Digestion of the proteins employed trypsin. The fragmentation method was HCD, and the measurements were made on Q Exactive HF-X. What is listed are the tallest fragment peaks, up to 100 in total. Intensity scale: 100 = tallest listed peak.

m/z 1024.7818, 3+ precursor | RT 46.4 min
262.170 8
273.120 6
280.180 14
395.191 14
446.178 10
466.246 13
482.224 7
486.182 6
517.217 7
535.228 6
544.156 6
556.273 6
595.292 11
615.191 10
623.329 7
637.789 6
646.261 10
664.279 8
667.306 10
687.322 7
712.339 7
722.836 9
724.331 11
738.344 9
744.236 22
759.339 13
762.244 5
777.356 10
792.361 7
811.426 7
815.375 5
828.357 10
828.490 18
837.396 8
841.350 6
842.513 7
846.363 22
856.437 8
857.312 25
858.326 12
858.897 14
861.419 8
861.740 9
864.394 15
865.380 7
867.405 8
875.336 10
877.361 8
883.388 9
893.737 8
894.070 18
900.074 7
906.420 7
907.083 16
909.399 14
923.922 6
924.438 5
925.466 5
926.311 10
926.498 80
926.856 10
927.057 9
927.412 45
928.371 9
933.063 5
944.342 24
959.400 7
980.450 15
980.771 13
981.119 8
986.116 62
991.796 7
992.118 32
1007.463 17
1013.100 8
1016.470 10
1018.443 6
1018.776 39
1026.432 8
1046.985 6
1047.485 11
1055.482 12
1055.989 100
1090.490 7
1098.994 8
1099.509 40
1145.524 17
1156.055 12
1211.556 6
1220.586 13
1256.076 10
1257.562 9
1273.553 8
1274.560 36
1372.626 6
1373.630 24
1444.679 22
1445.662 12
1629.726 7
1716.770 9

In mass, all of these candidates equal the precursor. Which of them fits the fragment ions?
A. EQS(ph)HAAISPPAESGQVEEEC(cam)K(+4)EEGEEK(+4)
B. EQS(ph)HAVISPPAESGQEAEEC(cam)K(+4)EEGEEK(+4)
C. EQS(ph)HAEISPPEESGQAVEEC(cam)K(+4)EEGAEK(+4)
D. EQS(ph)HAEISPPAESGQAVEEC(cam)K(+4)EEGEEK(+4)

EQS(ph)HAEISPPAESGQAVEEC(cam)K(+4)EEGEEK(+4), labeled D. How many b and y ions does each candidate match? 11 for A, 11 for B, 9 for C and 25 for D.

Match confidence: 99%
Peak assignments: 280.180 -> y2+; 466.246 -> y4+; 595.292 -> y5+; 724.331 -> y6+; 856.437 -> y7+; 1016.470 -> y8+; 1145.524 -> y9+; 1274.560 -> y10+; 637.789 -> y10++; 1373.630 -> y11+; 687.322 -> y11++; 1444.679 -> y12+; 722.836 -> y12++; 1629.726 -> y14+; 815.375 -> y14++; 1716.770 -> y15+; 858.897 -> y15++; 1007.463 -> y18++; 1055.989 -> y19++; 1099.509 -> y20++; 1156.055 -> y21++; 1220.586 -> y22++; 1256.076 -> y23++; 762.244 -> b6+; 875.336 -> b7+; 262.170 -> y2-H2O+; 1257.562 -> y10-NH3+; 1046.985 -> y19-H2O++; 1047.485 -> y19-NH3++; 1090.490 -> y20-H2O++; 1211.556 -> y22-H2O++; 544.156 -> b4-H2O+; 535.228 -> b5-H3PO4+; 615.191 -> b5-H2O+; 664.279 -> b6-H3PO4+; 744.236 -> b6-H2O+; 777.356 -> b7-H3PO4+; 857.312 -> b7-H2O+; 864.394 -> b8-H3PO4+; 944.342 -> b8-H2O+; 841.350 -> b16-H2O++; 992.118 -> p-H3PO4+++; 1018.776 -> p-H2O+++; 273.120 -> SGQ internal; 395.191 -> PPAE internal; 482.224 -> PPAES internal